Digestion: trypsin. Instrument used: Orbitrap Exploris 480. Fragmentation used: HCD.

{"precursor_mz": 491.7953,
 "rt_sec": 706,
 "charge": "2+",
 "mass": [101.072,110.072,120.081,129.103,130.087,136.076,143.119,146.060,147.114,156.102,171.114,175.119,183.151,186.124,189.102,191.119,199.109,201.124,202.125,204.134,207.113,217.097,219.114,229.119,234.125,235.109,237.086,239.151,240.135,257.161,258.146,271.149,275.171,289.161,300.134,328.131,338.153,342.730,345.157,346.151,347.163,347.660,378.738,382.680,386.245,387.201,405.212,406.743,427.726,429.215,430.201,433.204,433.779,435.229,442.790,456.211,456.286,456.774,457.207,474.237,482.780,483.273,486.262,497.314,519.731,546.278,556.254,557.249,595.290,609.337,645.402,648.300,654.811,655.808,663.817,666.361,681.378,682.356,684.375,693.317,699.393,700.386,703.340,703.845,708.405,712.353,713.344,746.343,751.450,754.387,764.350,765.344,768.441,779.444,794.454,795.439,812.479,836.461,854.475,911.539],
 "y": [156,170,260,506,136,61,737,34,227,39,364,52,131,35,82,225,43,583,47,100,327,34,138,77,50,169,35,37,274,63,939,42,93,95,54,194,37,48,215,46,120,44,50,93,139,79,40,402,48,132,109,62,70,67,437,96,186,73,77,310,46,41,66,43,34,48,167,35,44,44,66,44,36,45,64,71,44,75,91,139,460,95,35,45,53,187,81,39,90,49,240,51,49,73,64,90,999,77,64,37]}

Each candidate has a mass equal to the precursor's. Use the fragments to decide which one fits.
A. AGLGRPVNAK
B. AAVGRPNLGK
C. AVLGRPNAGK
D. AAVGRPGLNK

C, namely AVLGRPNAGK. b and y ions matched: 3 for A, 6 for B, 13 for C and 4 for D.

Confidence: near certain
Annotated peaks:
129.103: y1-18
130.087: y1-17
143.119: a2
147.114: y1
171.114: b2
186.124: y2-18
204.134: y2
257.161: y3-18
258.146: y3-17
275.171: y3
406.743: y8^2
482.780: prec-18^2
483.273: prec-17^2
486.262: y5
497.314: b5
682.356: y7-17
699.393: y7
708.405: b7
779.444: b8
795.439: y8-17
812.479: y8
836.461: b9
911.539: y9